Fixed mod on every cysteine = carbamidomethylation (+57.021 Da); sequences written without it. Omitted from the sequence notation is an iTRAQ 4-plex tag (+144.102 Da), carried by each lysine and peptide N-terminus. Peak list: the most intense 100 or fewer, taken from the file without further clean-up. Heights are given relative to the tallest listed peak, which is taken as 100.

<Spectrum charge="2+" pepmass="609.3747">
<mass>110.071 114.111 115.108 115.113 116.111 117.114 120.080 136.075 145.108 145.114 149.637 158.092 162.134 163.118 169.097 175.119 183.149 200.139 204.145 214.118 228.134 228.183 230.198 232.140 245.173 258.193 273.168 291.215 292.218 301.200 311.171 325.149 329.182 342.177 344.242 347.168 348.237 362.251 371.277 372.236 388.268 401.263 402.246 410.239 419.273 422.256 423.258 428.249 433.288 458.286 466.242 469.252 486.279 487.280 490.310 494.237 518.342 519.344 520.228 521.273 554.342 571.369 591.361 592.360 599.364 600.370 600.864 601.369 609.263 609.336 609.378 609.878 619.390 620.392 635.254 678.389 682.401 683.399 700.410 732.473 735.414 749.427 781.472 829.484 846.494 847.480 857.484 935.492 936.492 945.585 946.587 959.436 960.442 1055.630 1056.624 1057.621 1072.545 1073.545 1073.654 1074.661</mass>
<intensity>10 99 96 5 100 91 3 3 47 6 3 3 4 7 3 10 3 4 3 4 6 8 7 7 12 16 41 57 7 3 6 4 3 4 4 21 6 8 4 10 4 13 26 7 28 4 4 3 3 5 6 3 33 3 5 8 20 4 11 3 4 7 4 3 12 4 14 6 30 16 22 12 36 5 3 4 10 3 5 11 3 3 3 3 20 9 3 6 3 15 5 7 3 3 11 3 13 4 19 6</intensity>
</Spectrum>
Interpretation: QVNITVQK
Confidence: 99%
Runners-up: none found
Share of listed intensity explained: 70%
Cleavages seen: 7 of 7
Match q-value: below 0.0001
Protein: Very-long-chain (3R)-3-hydroxyacyl-CoA dehydratase 3 (Hacd3, Q8K2C9)
Position in protein: 77-84
Taxon: Mus musculus
Order not shown by the fragments: none
Annotated peaks: 114.111 is reporter ion; 115.108 is reporter ion; 115.113 is reporter ion; 116.111 is reporter ion; 117.114 is reporter ion; 145.108 is intact tag; 200.139 is internal NI-CO; 214.118 is internal VN; 228.134 is internal NI; 245.173 is a1; 273.168 is b1; 291.215 is y1; 292.218 is y1 iso1; 311.171 is internal NIT-H2O; 329.182 is internal NIT; 344.242 is a2; 372.236 is b2; 401.263 is y2-H2O; 402.246 is y2-NH3; 419.273 is y2; 428.249 is internal VNIT; 458.286 is a3; 469.252 is b3-NH3; 486.279 is b3; 487.280 is b3 iso1; 518.342 is y3; 519.344 is y3 iso1; 571.369 is a4; 599.364 is b4; 600.370 is b4 iso1; 600.864 is p-NH3^2+; 601.369 is p-NH3^2+ iso1; 609.378 is p^2+; 609.878 is p^2+ iso1; 619.390 is y4; 620.392 is y4 iso1; 682.401 is b5-H2O; 683.399 is b5-H2O iso1; 700.410 is b5; 732.473 is y5; 781.472 is b6-H2O; 829.484 is y6-NH3; 945.585 is y7; 946.587 is y7 iso1

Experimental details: The biological material was derived from Mus musculus. Sample details: material: sperm; itraq mix: Cmtm4 knockout and wild type. The peptides result from digestion with trypsin. The mass spectrometer used for acquisition was Q Exactive.